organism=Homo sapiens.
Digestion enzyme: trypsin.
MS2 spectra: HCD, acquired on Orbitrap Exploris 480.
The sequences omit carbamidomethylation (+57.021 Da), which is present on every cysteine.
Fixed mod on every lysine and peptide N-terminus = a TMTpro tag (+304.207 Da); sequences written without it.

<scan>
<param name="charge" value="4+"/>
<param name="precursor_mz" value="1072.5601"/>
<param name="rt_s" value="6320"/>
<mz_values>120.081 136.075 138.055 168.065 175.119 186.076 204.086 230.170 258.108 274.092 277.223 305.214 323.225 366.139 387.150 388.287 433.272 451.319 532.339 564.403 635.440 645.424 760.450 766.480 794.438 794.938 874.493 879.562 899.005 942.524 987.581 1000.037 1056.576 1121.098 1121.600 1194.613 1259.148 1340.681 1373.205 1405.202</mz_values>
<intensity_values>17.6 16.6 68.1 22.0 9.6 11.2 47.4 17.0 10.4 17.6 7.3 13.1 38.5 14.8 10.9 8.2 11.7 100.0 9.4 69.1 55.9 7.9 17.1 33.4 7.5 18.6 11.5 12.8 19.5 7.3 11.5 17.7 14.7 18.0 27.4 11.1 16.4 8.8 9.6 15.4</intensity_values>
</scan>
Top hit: QVLDNLTM(+15.99)EKSDLEM(+15.99)QYETLQEELMALK
Posterior probability: 99%
Other contenders: nothing close
Modified residues: oxidation on M8 and oxidation on M15 | Formula: C167[13C]21H311N37[15N]6O62S3 | Cleavages seen: 17 of 27 | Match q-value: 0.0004 | Protein match: Keratin, type I cytoskeletal 9 (KRT9, P35527) | Species: Homo sapiens | Precursor neutral mass: 4286.211 Da | Residues the ladder does not order: T7-K10, Q16-E23
Peak identities: 136.075 [immonium Y]; 258.108 [internal QE]; 305.214 [intact tag]; 387.150 [internal QEE]; 433.272 [b1]; 451.319 [y1]; 532.339 [b2]; 564.403 [y2]; 635.440 [y3]; 645.424 [b3]; 760.450 [b4]; 766.480 [y4]; 874.493 [b5]; 879.562 [y5]; 899.005 [b10^2+]; 942.524 [b11^2+]; 987.581 [b6]; 1000.037 [b12^2+]; 1056.576 [b13^2+]; 1121.098 [b14^2+]; 1121.600 [b14^2+ M+1]; 1194.613 [b15^2+]